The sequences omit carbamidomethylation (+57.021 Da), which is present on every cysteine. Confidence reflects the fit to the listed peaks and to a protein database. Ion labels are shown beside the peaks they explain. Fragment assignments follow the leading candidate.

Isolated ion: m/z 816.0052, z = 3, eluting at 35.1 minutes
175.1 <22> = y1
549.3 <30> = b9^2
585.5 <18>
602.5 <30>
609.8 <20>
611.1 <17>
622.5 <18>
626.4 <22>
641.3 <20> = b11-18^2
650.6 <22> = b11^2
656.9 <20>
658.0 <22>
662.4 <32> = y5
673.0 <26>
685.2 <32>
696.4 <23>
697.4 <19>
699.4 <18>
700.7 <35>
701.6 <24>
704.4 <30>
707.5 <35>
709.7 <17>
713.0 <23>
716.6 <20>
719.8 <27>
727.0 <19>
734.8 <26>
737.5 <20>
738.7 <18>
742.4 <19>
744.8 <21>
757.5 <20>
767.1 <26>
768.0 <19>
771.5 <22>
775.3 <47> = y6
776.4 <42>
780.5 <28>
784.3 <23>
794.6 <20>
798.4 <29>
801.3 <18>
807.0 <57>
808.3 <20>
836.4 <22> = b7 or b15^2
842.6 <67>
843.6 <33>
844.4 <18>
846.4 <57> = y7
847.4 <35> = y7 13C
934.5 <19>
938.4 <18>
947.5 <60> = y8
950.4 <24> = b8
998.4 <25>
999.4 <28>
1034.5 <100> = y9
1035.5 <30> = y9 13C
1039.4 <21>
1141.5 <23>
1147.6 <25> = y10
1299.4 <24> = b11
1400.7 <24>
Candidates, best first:
  [+42.0106]-SNDKDSM[+15.9949]NM[+15.9949]SDLSTALNEEDR (confidence 99%)
Molecular formula: C93H152N28O45S2 | Theoretical neutral mass: 2444.9908 Da | Backbone bonds with an ion: 9 of 20 | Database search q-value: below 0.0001 | Neutral mass: 2444.994 Da | Order not fixed by the main ion series: S1-N8, S10-D11, N17-D20

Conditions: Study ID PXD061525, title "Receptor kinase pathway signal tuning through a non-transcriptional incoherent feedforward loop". The analysed material came from Arabidopsis thaliana. The protein sample was treated with trypsin for digestion. Analysis was carried out on Orbitrap Fusion. Fragment masses are of low resolution, good to about 0.5 m/z.